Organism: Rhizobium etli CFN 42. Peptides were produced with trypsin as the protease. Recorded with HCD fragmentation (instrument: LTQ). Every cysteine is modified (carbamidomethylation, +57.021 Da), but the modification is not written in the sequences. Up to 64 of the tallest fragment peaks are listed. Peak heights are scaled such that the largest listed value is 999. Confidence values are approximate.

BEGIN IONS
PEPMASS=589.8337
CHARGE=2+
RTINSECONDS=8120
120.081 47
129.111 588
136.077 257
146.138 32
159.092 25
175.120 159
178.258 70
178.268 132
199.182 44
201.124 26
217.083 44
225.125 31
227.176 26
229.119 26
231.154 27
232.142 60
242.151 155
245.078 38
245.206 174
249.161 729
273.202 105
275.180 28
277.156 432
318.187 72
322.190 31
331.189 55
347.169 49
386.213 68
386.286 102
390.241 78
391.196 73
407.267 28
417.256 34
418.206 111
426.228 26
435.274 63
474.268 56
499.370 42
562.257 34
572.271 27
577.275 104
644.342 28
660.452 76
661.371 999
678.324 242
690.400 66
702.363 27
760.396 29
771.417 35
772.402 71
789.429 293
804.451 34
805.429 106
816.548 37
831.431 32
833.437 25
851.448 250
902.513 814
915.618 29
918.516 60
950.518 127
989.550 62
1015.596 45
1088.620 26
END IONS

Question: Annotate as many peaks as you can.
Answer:
120.081 → immonium F
136.077 → immonium Y
175.120 → y1+
199.182 → int. IL-CO
227.176 → int. IL
242.151 → int. LQ
249.161 → a2+
277.156 → b2+
322.190 → y2+
331.189 → y5++
386.213 → y6-H2O++
390.241 → b3+
435.274 → y3+
644.342 → y5-NH3+
661.371 → y5+
771.417 → y6-H2O+
772.402 → y6-NH3+
789.429 → y6+
902.513 → y7+
1015.596 → y8+

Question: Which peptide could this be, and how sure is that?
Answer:
1. YILQPEIFR | almost certain, 99%

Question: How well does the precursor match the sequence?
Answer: With a calculated m/z of 589.8320, the error comes to +2.8 ppm.

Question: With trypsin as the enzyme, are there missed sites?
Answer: No missed cleavages.

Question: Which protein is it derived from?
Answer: UTP--glucose-1-phosphate uridylyltransferase (exoN, Q2K4B9), residues 211 to 219.

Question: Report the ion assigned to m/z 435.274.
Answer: The peak at m/z 435.274 is assigned to y3+, which represents the last 3 residues (IFR), charge 1+.